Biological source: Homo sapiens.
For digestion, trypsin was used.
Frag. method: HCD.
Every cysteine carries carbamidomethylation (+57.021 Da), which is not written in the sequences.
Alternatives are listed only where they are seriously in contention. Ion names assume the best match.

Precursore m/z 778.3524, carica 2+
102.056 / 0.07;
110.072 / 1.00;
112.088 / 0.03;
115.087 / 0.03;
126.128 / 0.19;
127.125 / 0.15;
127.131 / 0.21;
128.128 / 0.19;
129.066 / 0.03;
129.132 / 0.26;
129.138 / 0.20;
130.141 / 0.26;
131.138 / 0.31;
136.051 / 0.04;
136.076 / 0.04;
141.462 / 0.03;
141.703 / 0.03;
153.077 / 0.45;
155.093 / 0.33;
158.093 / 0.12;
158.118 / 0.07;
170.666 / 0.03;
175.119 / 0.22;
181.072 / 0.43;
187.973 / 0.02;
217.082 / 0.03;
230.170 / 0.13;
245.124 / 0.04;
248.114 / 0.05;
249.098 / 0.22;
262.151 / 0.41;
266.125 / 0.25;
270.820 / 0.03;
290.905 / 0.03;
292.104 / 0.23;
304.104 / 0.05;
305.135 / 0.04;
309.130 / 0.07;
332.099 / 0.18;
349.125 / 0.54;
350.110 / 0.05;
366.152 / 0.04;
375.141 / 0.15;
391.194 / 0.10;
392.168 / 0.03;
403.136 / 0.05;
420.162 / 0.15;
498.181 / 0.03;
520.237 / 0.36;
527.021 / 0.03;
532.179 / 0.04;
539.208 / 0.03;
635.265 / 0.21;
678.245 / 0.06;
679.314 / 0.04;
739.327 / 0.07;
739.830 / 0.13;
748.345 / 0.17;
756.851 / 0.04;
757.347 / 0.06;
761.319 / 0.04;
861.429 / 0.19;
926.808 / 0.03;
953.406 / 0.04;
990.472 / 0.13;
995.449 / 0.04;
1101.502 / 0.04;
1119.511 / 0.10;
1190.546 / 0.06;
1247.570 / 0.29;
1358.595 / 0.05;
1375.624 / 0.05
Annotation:
- 175.119: y1 +R
- 262.151: y2 +S
- 391.194: y3 +E
- 520.237: y4 +E
- 635.265: y5 +D
- 748.345: y6 +L
- 861.429: y7 +L
- 990.472: y8 +E
- 1119.511: y9 +E
- 1190.546: y10 +A
- 1247.570: y11 +G
- 1375.624: y12 +Q
- 181.072: b1 +[+43.0058]-H
- 309.130: b2 +Q
- 366.152: b3 +G
- 158.093: y1-NH3
- 245.124: y2-NH3
- 1101.502: y9-H2O
- 1358.595: y12-NH3
- 679.314: y12-H2O^2+
- 292.104: b2-NH3
- 349.125: b3-NH3
- 420.162: b4-NH3
- 678.245: b6-NH3
- 153.077: a1
- 129.066: internal-GA
- 217.082: internal-ES
- 102.056: E immonium
- 110.072: H immonium
- 112.088: R-NH3 immonium
Call: [+43.0058]-HQGAEELLDEESR
P(correct): 99%
Modified residues: carbamylation on the N-terminus
Elemental formula: C62H98N20O27
Theoretical neutral mass: 1554.6910 Da
Precursor mass error: -0.5 ppm
Explained intensity: 57%
Bond coverage: 12 of 12
Source protein: Coiled-coil domain-containing protein 93 (CCDC93, Q567U6)
Position in protein: 185-197
Residues the ladder does not order: none